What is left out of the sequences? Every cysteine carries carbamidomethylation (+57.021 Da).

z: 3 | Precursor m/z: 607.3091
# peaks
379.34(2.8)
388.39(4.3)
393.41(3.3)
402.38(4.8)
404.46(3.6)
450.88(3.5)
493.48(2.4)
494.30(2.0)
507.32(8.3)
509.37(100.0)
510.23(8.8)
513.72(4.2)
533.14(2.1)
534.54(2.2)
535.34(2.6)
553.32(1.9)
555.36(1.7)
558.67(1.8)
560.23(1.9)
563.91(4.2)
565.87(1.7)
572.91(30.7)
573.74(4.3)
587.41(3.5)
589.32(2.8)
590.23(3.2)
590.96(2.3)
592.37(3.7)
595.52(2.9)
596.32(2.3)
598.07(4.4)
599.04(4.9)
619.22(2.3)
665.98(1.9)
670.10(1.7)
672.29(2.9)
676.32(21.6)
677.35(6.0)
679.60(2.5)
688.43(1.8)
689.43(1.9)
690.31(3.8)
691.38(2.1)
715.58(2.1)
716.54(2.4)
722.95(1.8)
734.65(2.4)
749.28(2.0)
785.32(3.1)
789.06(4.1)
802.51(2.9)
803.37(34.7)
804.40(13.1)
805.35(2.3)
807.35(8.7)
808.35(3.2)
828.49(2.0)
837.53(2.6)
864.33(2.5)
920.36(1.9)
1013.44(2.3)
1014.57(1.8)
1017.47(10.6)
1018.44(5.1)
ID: DKFPDSIPLMGEETLK, confident
Modified residues: none; Elemental formula: C81H130N18O27S; Calculated mass: 1818.9074 Da; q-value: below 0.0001
Marked peaks: 507.32: b_9++, 509.37: y_9++, 572.91: b_10++, 619.22: y_5, 672.29: b_6-H2O, 676.32: y_6, 677.35: y_6 isotope, 690.31: b_6, 691.38: b_6 isotope, 785.32: b_7-H2O, 789.06: y_14++, 803.37: b_7, 804.40: b_7 isotope, 807.35: y_7, 808.35: y_7 isotope, 1013.44: b_9, 1014.57: b_9 isotope, 1017.47: y_9, 1018.44: y_9 isotope

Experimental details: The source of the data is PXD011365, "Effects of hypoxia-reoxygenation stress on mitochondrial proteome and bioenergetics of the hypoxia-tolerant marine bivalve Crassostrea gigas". Source organism: Magallana gigas. Conditions of this sample: material: gill mitochondria; extract: phosphoprotein-enriched mitochondrial proteins. Digestion was done with trypsin. MS2 resolution: low (0.5 m/z tolerance).